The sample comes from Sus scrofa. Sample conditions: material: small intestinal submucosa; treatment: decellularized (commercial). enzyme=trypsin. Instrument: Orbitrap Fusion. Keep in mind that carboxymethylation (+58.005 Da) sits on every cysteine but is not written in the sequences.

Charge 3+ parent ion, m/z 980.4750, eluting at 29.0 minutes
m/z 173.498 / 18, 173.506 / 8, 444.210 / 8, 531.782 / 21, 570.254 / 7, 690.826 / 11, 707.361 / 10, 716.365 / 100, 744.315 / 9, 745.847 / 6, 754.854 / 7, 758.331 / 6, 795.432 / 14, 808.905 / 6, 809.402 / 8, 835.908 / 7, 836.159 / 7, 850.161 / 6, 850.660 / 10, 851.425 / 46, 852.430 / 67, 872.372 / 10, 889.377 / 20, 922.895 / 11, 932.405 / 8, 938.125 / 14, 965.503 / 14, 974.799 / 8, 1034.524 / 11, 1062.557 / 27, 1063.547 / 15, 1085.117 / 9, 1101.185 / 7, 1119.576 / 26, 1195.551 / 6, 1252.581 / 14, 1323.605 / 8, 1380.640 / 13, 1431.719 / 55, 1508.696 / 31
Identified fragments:
- internal EKGE, 444.210
- y11^2+, 531.782
- b13^2+, 570.254
- b16^2+, 690.826
- y16-H2O^2+, 707.361
- y16^2+, 716.365
- b17-H2O^2+, 745.847
- b17^2+, 754.854
- y8, 795.432
- y18^2+, 808.905
- y18^2+ isotope, 809.402
- y19-NH3^2+, 835.908
- y10, 965.503
- p-NH3^3+, 974.799
- y11, 1062.557
- y12, 1119.576
- b14, 1252.581
- b15, 1323.605
- b16, 1380.640
- y16, 1431.719
- b17, 1508.696
Interpretation: GAP(ox)GEKGEGGP(ox)P(ox)GIAGQPGGTGPP(ox)GPP(ox)GPQGVK
Confidence: very low
Other contenders: none